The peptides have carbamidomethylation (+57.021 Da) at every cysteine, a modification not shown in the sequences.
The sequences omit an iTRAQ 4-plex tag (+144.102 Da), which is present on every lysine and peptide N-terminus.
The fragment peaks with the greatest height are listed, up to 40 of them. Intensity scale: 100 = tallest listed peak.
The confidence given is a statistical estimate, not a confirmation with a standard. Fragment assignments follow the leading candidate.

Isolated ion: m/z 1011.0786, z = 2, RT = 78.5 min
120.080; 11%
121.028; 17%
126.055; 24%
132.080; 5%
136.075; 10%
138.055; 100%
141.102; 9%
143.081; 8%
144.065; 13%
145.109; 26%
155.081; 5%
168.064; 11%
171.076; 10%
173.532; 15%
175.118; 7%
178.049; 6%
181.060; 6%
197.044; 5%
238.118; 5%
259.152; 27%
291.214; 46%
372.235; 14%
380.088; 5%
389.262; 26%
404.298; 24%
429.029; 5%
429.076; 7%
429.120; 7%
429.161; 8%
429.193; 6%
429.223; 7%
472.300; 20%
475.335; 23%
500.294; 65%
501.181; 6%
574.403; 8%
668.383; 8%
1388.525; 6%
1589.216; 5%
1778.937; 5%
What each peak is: 291.214 -> y1, 404.298 -> y2, 475.335 -> y3, 574.403 -> y4, 259.152 -> b1, 372.235 -> b2, 500.294 -> b3, 668.383 -> b5, 472.300 -> a3, 136.075 -> Y immonium, 145.109 -> whole tag
Peptide: NLQPASEYTVSLVAIK
How sure: 0.99
PTMs: only the fixed ones
Error: -1.1 ppm
Intensity explained: 44%
Cleavages seen: 8 of 15
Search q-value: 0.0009
Protein's organism: Homo sapiens

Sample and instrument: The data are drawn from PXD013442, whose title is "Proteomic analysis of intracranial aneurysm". Organism(s): Homo sapiens. Recorded for this sample: material: brain vessel tissue; groups in itraq mix: control and three intracranial aneurysm subgroups (pooled). Enzymatic digestion was performed using trypsin. Fragment spectra were generated by HCD and measured on LTQ Orbitrap.